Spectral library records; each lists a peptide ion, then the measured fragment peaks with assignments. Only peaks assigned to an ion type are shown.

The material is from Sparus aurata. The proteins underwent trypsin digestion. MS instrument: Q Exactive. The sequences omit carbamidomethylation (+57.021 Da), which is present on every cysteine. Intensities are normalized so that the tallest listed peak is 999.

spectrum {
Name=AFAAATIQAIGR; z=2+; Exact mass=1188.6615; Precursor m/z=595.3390
peak_mz | intensity | Ion
:-: | :-: | :-:
84.045 | 193 | immonium Q-NH3
86.097 | 999 | immonium L/I
101.071 | 142 | immonium Q
112.087 | 34 | immonium R-NH3
115.086 | 63 | int AA-CO
120.080 | 450 | immonium F
143.081 | 69 | int AA
143.117 | 38 | int IG-CO
155.081 | 132 | int AT-H2O
157.133 | 30 | int AI-CO
171.112 | 29 | int IG
173.091 | 100 | int AT
175.118 | 117 | y1
185.127 | 26 | int AI
187.143 | 40 | int TI-CO
191.117 | 393 | a2
197.127 | 59 | int TI-H2O
214.117 | 47 | int AAA
215.138 | 69 | int TI
219.112 | 396 | b2
232.139 | 92 | y2
242.148 | 30 | int IQ
290.148 | 292 | b3
333.190 | 33 | a4
345.222 | 30 | y3
361.185 | 74 | b4
416.259 | 89 | y4
544.317 | 142 | y5
657.400 | 120 | y6
758.447 | 252 | y7
829.484 | 240 | y8
900.521 | 191 | y9
971.558 | 207 | y10
}
Posterior probability: 0.99

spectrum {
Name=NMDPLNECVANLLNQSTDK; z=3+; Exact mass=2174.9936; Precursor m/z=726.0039
peak_mz | intensity | Ion
:-: | :-: | :-:
171.112 | 91 | int VA
183.149 | 192 | int PL-CO
186.087 | 155 | int AN
199.180 | 124 | int LL-CO
200.139 | 143 | int LN-CO
211.143 | 156 | int PL
213.086 | 84 | int DP
216.097 | 69 | int QS
218.095 | 394 | a2
226.081 | 112 | int NE-H2O
227.175 | 66 | int LL
228.133 | 148 | int LN
229.063 | 294 | b2-NH3
243.108 | 125 | int NQ
244.092 | 166 | int NE
246.090 | 522 | b2
262.138 | 118 | y2
299.170 | 88 | int ANL
325.186 | 256 | int PLN
326.170 | 103 | int DPL
341.217 | 61 | int NLL
344.089 | 94 | b3-NH3
361.116 | 295 | b3
363.186 | 160 | y3
404.122 | 96 | int NEC
440.213 | 71 | int DPLN
450.218 | 367 | y4
454.228 | 230 | int PLNE
458.169 | 95 | b4
560.265 | 58 | y5-H2O
561.249 | 132 | y5-NH3
571.253 | 136 | b5
578.275 | 162 | y5
614.257 | 102 | int PLNEC
675.291 | 161 | y6-NH3
685.291 | 152 | b6
692.318 | 953 | y6
713.324 | 60 | int PLNECV
788.377 | 75 | y7-NH3
797.312 | 102 | b7-NH3
805.401 | 999 | y7
814.335 | 249 | b7
918.486 | 310 | y8
957.342 | 96 | b8-NH3
974.366 | 226 | b8
1015.503 | 104 | y9-NH3
1032.527 | 546 | y9
1073.432 | 71 | b9
1086.542 | 176 | y10-NH3
1103.565 | 549 | y10
1144.470 | 60 | b10
1185.609 | 65 | y11-NH3
1202.633 | 110 | y11
1362.661 | 71 | y12
}
Posterior probability: 0.99

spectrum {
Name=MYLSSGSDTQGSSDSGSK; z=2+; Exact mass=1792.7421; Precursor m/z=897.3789
peak_mz | intensity | Ion
:-: | :-: | :-:
129.102 | 119 | y1-H2O
130.085 | 62 | y1-NH3
136.075 | 181 | immonium Y
147.112 | 113 | y1
183.112 | 51 | int LS-H2O
201.123 | 54 | int LS
234.144 | 74 | y2
267.115 | 999 | a2
291.166 | 70 | y3
295.110 | 850 | b2
346.174 | 49 | int YLS-H2O
364.185 | 56 | int YLS
378.197 | 143 | y4
408.194 | 183 | b3
477.214 | 52 | y10 2+
493.223 | 80 | y5
495.223 | 56 | b4
580.256 | 97 | y6
724.307 | 279 | y8
835.343 | 115 | y9-NH3
852.366 | 95 | y9
953.413 | 236 | y10
1068.440 | 156 | y11
1155.470 | 137 | y12
1212.491 | 266 | y13
1299.523 | 353 | y14
1368.555 | 82 | y15-H2O
1386.552 | 437 | y15
1481.635 | 54 | y16-H2O
1499.640 | 162 | y16
}
Posterior probability: 0.99

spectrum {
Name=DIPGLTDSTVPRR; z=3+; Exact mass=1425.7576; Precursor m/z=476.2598
peak_mz | intensity | Ion
:-: | :-: | :-:
112.087 | 78 | immonium R-NH3
158.092 | 72 | y1-NH3
175.118 | 434 | y1
201.122 | 999 | a2
229.117 | 90 | b2
358.212 | 370 | y6 2+
400.221 | 473 | y11 3+
411.244 | 91 | y3-NH3
415.725 | 82 | y7 2+
428.271 | 108 | y3
466.250 | 258 | y8 2+
522.791 | 229 | y9 2+
590.821 | 64 | y11-H2O 2+
591.312 | 62 | y11-NH3 2+
599.828 | 789 | y11 2+
715.418 | 71 | y6
}
Posterior probability: 0.99

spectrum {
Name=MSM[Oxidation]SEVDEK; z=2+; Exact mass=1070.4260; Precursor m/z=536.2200
peak_mz | intensity | Ion
:-: | :-: | :-:
84.045 | 67 | immonium E-H2O
84.082 | 141 | immonium K-NH3
88.040 | 79 | immonium D
102.056 | 75 | immonium E
104.054 | 999 | immonium M
129.103 | 148 | y1-H2O
130.087 | 74 | y1-NH3
147.113 | 264 | y1
191.085 | 227 | a2
219.080 | 125 | b2
258.145 | 244 | y2-H2O
276.156 | 273 | y2
391.183 | 158 | y3
490.251 | 136 | y4
619.292 | 93 | y5
688.312 | 67 | y6-H2O
706.327 | 431 | y6
789.361 | 140 | y7-CH4SO
853.362 | 131 | y7
876.395 | 158 | y8-CH4SO
940.390 | 139 | y8
}
Posterior probability: 0.99